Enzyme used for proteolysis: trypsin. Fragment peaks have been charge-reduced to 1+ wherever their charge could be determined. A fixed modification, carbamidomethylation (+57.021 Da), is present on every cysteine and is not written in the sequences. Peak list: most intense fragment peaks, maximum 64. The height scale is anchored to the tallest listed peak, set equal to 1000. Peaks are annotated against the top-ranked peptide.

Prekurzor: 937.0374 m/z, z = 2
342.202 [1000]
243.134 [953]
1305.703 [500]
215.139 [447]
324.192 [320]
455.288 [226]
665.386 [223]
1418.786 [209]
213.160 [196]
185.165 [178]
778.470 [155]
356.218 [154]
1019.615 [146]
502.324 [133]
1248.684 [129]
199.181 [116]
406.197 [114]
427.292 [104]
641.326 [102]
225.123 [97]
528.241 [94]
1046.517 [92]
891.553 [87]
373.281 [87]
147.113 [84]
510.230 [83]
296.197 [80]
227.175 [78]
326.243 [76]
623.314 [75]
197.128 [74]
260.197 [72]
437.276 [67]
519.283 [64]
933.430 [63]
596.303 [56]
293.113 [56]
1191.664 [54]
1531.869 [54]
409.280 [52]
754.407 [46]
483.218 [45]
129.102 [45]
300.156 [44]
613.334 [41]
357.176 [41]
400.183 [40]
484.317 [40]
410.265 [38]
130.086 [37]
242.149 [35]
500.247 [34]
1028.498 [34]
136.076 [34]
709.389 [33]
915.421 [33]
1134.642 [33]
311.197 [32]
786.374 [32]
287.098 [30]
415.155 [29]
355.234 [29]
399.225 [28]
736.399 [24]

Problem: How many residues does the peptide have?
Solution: Peptide length = 18 residues.

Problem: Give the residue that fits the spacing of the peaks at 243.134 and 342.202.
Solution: Gap 99.068: valine (V), residue mass 99.068.

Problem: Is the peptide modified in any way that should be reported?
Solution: None to report.

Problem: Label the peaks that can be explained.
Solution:
y1	147.113
y2	260.197
y3	373.281
y4	502.324
y5	665.386
y6	778.470
y7	891.553
y9	1019.615
y10	1134.642
y11	1191.664
y12	1248.684
y13	1305.703
y14	1418.786
y15	1531.869
b2	243.134
b3	342.202
b4	455.288
y1-H2O	129.102
y1-NH3	130.086
y4-H2O	484.317
b2-H2O	225.123
b3-H2O	324.192
b4-H2O	437.276
a2	215.139
a4	427.292
internal IV-CO	185.165
internal IL-CO	199.181
internal IV	213.160
internal IL	227.175
internal GAL	242.149
internal GGGD	287.098
internal YE	293.113
internal IVI	326.243
internal GALL	355.234
internal ELL	356.218
internal DGAL	357.176
internal LYE	406.197
internal LLYE	519.283
imm. Y	136.076

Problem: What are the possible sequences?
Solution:
- EIVILGGGDGALLYELLK: 99%

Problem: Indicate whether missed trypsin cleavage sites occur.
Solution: No site was missed.